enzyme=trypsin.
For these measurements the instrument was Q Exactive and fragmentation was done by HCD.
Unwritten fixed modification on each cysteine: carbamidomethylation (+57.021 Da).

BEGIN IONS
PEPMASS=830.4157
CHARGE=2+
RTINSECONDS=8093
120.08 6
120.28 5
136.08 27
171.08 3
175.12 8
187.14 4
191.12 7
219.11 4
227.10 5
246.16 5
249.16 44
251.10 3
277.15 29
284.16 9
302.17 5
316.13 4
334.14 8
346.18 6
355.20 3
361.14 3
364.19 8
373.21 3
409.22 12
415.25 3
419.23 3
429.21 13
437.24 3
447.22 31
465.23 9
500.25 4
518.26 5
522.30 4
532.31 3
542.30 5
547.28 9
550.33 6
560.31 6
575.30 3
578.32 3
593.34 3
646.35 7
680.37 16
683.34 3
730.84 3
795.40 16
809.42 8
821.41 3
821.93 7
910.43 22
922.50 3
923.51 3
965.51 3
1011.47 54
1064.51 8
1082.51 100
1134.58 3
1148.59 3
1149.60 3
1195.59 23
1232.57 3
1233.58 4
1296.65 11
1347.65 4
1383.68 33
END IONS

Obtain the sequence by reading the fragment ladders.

Precursor (2+) at m/z 830.4157: neutral mass 1658.817 Da.

In the y series, reading runs from the C-terminus and begins at water plus a proton (19.018):
y1 175.12: +156.10 = R
y2 246.16: +71.04 = A
y3 409.22: +163.06 = Y
y4 522.30: +113.08 = L/I
y5 593.34: +71.04 = A
y6 680.37: +87.03 = S
y7 795.40: +115.03 = D
y8 910.43: +115.03 = D
y9 1011.47: +101.04 = T
y10 1082.51: +71.04 = A
y11 1195.59: +113.08 = L/I
y12 1296.65: +101.06 = T
y13 1383.68: +87.03 = S
Gap from the last y ion to MH+: 276.14 = a gap that could be L/I + Y

The b ladder begins at 1.007 (a proton) and is read from the N-terminus:
b2 277.15: +276.14 = a gap that could be L/I + Y
b3 364.19: +87.04 = S
b4 465.23: +101.04 = T
b5 578.32: +113.09 = L/I

So far the sequence reads [276.14]STLATDDSALYAR, with masses in place of the unread parts. L stands for leucine or isoleucine, which have the same mass.

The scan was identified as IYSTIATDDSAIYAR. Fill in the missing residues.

- IY: calculated 276.147, observed 276.14
Peptide mass: 1658.815 Da (calculated).

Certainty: 99%
Peak annotations: y10 1082.51 | y9 1011.47 | a2 249.16 | y13 1383.68 | b4-H2O 447.22 | b2 277.15 | Imm-Y 136.08 | y11 1195.59 | y8 910.43 | y6 680.37 | y7 795.40 | y3 409.22 | y12 1296.65 | STI-H2O internal 284.16 | b4 465.23 | y1 175.12 | b3 364.19 | y10-H2O 1064.51 | b5-H2O 560.31 | a5 550.33 | b3-H2O 346.18 | STI internal 302.17 | y2 246.16 | y4 522.30 | a4 437.24 | y13-H2O++ 683.34 | STIA internal 373.21 | precursor-H2O++ 821.41 | b5 578.32 | y5 593.34 | YS internal 251.10 | AIYA internal 419.23